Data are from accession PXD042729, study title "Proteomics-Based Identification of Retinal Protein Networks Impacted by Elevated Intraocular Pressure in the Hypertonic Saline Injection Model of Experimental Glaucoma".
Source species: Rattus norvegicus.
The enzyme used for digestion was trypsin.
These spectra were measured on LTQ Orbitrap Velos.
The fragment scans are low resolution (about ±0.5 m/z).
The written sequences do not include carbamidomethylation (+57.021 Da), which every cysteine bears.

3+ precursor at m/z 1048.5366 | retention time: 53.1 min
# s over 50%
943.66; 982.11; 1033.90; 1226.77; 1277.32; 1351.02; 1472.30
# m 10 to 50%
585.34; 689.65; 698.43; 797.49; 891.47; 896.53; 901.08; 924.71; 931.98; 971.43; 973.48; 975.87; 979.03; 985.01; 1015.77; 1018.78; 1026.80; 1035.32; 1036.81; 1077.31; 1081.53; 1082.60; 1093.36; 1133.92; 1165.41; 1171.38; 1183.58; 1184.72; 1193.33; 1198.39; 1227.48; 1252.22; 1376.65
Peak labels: {"y5": 585.34, "y6": 698.43, "y7": 797.49, "y8": 896.53, "y9": 1082.60, "y10": 1183.58, "y16²⁺": 891.47, "y18²⁺": 985.01, "y19²⁺": 1033.90, "y19³⁺": 689.65, "y20²⁺": 1077.31, "y21²⁺": 1133.92, "y22²⁺": 1198.39, "y23²⁺": 1226.77, "y24²⁺": 1277.32, "y25²⁺": 1351.02, "y25³⁺": 901.08, "y26³⁺": 924.71, "y27³⁺": 943.66, "y28²⁺": 1472.30, "y28³⁺": 982.11, "y29³⁺": 1015.77, "b10-H2O": 973.48}
Matches:
  VTN(deam)GAFTGEISPGMIKDLGATWVVLGHSER 90%
Mods: deamidation on N3
Calculated monoisotopic mass: 3142.5757 Da
Mass error: +3.9 ppm
Explained intensity: 74%
Precursor neutral mass: 3142.588 Da
Order not fixed by the main ion series: G13-M14, I15-A20, G26-R30